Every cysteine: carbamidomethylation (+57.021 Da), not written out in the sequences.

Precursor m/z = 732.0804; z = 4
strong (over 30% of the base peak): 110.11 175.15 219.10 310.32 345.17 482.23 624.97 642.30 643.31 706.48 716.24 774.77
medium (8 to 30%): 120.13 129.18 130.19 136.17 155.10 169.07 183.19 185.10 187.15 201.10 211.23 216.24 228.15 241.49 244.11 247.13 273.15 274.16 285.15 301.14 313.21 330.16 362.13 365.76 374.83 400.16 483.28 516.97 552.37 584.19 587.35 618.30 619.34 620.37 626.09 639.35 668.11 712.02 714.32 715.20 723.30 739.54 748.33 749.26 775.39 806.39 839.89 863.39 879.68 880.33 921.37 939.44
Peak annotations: imm. H 110.11, imm. Y 136.17, y_1 175.15, a_2 219.10, b_2 247.13, y_2 274.16, y_5++ 310.32, y_3 345.17, b_3 362.13, y_6++ 374.83, y_4 482.23, y_4 isotope 483.28, b_9++ 584.19, a_5 618.30, y_5 619.34, y_5 isotope 620.37, y_12++ 706.48, y_6 748.33, y_13++ 774.77, y_7 863.39
Suggested sequence: M[+15.9949]VDFHGWM[+15.9949]MPLHYGSQLDEHHAVR
Conf.: 0.50
Other possibilities: M[+15.9949]VDFHGWMM[+15.9949]PLHYGSQLDEHHAVR [0.45]
Precursor neutral mass: 2924.292 Da

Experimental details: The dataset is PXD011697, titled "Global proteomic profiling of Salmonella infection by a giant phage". Sampled organism(s): Salmonella phage SPN3US. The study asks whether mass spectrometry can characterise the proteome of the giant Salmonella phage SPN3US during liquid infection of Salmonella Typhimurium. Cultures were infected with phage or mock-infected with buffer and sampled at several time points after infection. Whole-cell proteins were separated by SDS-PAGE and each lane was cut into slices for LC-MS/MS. Experimental condition: material: cells; medium: M9CA medium with glucose. Peptides were generated by digestion with trypsin. What were the spectra measured on? Orbitrap Fusion Lumos. Fragment tolerance: 0.5 m/z.